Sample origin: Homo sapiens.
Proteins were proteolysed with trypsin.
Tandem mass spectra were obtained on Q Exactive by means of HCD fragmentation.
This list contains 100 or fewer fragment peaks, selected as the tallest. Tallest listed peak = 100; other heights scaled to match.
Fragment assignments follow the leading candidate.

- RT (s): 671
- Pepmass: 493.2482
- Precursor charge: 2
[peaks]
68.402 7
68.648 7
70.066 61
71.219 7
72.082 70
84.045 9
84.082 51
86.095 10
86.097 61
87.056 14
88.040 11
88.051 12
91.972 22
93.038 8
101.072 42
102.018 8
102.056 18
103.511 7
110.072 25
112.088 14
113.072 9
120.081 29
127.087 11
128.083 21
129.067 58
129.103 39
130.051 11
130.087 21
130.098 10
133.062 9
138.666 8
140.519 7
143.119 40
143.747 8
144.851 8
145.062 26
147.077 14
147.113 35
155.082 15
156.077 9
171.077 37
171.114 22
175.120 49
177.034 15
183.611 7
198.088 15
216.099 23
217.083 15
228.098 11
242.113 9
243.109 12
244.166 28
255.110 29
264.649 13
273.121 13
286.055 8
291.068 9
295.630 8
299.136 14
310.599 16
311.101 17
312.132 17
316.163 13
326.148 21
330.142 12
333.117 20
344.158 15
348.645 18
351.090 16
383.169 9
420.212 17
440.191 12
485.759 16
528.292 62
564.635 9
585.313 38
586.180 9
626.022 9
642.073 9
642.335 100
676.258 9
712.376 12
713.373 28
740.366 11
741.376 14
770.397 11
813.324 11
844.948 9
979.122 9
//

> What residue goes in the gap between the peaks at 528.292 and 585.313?
They sit 57.021 apart, and that matches glycine (G) (residue mass 57.021).

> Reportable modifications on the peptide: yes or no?
No.

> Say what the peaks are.
642.335 [y8] | 528.292 [y6] | 70.066 [Imm-P] | 129.067 [b2] | 175.120 [y1] | 101.072 [a2] | 585.313 [y7] | 255.110 [b4-H2O] | 713.373 [y9] | 216.099 [b3] | 326.148 [b5-H2O] | 420.212 [y11-H2O++] | 198.088 [b3-H2O] | 344.158 [b5] | 112.088 [Imm-R-NH3] | 264.649 [y6++] | 273.121 [b4] | 316.163 [a5] | 440.191 [b7-H2O] | 243.109 [int GAGG] | 770.397 [y10] | 383.169 [b6-H2O]

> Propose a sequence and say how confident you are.
GASGAGGPGGAAR, probability 0.99